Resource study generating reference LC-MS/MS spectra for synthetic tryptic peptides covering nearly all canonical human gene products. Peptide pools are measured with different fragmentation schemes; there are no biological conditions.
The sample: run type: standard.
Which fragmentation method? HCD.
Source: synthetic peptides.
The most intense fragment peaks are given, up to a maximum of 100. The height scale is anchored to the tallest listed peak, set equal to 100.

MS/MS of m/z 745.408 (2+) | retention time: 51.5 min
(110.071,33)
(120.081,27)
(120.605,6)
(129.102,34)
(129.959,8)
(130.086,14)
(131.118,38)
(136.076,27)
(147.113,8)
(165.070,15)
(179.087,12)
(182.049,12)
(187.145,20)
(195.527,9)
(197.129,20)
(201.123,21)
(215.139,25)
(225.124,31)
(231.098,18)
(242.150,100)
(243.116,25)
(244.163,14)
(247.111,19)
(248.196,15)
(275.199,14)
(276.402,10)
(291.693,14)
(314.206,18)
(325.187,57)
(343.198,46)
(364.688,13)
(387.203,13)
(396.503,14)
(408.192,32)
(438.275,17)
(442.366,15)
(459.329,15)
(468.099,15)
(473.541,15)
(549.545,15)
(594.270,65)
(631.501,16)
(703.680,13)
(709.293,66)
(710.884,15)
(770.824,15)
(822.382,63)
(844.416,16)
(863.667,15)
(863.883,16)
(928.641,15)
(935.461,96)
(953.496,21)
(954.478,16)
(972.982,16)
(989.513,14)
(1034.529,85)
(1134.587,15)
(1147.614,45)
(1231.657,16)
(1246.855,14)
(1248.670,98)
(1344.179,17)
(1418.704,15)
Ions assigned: y1 at 147.113, y3 at 408.192, y4 at 594.270, y5 at 709.293, y6 at 822.382, y7 at 935.461, y8 at 1034.529, y9 at 1147.614, y10 at 1248.670, b2 at 242.150, b3 at 343.198, y1-18 at 129.102, y1-17 at 130.086, b2-17 at 225.124, b3-18 at 325.187, b4-18 at 438.275, internal TI-28 at 187.145, internal TI-18 at 197.129, internal TI at 215.139, internal TIV at 314.206
Candidates, best first:
  LQTIVLLDWC[+57.0215]TK (confidence 0.99)
Molecular formula: C68H112N16O19S
Intensity explained: 57%
Bond coverage: 9 of 11
Residues the ladder does not order: L1-Q2, C10-T11